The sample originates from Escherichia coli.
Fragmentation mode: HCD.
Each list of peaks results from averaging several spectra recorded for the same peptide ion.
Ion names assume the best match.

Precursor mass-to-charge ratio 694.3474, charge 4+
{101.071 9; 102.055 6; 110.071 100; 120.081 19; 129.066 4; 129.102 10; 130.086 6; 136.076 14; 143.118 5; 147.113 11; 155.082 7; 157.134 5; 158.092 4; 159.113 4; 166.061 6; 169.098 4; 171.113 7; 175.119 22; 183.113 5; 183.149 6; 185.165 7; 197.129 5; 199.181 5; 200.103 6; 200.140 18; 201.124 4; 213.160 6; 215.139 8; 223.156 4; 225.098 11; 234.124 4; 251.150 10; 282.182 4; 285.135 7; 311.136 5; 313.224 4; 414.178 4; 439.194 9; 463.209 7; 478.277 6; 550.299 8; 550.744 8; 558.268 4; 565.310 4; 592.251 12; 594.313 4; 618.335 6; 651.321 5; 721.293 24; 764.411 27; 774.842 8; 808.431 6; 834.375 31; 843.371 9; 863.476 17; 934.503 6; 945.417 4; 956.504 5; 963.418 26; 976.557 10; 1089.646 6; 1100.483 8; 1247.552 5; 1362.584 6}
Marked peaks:
| m/z | ion |
|---|---|
| 110.071 | imm H |
| 834.375 | y6 |
| 764.411 | b8 |
| 963.418 | y7 |
| 721.293 | y5 |
| 175.119 | y1 |
| 120.081 | imm F |
| 200.140 | a3 |
| 863.476 | b9 |
| 592.251 | y4 |
| 225.098 | internal-HS |
| 251.150 | internal-LH |
| 976.557 | b10 |
| 101.071 | imm Q |
| 843.371 | y13^2+ |
| 439.194 | internal-HSVD |
| 550.744 | y8^2+ |
| 1100.483 | y8 |
| 774.842 | y12^2+ |
| 463.209 | y3 |
| 171.113 | b2 |
| 285.135 | internal-FH |
| 185.165 | internal-VL-CO |
| 200.103 | internal-AQ |
| 618.335 | b7-H2O |
| 478.277 | b5 |
| 1362.584 | y10 |
| 102.055 | imm E |
| 1089.646 | b11 |
| 213.160 | internal-VL |
| 1247.552 | y9 |
| 143.118 | a2 |
| 945.417 | y7-H2O |
| 414.178 | internal-FHE |
| 158.092 | y1-NH3 |
| 223.156 | internal-LH-CO |
| 565.310 | b6 |
Ranked matches:
1. LGGLHSAQVLLHSVDFHEIEEC(cam)QR (prob. 0.99)
Modified residues: carbamidomethylation on C22
Chemical formula: C120H188N36O38S
Source protein: Broad specificity amino-acid racemase YgeA (ygeA, P03813)
Position in protein: 30-53
Organism: Escherichia coli
Order not fixed by the main ion series: L1-G2, G3-H5, A7-Q8, S13-V14, C22-Q23